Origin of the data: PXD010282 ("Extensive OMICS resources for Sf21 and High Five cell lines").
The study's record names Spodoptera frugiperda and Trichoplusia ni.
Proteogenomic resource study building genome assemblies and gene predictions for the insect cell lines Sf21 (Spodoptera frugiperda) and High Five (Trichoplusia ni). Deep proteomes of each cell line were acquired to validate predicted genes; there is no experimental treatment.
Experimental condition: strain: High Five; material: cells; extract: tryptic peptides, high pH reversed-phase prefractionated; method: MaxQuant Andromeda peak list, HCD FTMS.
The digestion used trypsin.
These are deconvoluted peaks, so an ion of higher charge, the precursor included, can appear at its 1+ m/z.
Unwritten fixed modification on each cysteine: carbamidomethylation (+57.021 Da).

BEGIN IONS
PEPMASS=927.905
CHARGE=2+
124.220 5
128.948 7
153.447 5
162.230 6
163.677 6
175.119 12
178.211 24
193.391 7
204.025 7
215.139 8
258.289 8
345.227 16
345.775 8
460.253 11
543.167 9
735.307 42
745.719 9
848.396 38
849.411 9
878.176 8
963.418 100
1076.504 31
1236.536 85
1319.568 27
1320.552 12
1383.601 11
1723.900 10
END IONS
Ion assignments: 175.119 y1 | 215.139 b2 | 345.227 y3 | 460.253 y4 | 735.307 y6 | 848.396 y7 | 963.418 y8 | 1076.504 y9 | 1236.536 y10 | 1319.568 y11-CH4SO
Sequence: LTEQM[+15.9949]CIDICDDAVR (firm)
Modified residues: oxidation on M5 | Elemental formula: C73H123N21O29S3 | Monoisotopic mass: 1853.7958 Da | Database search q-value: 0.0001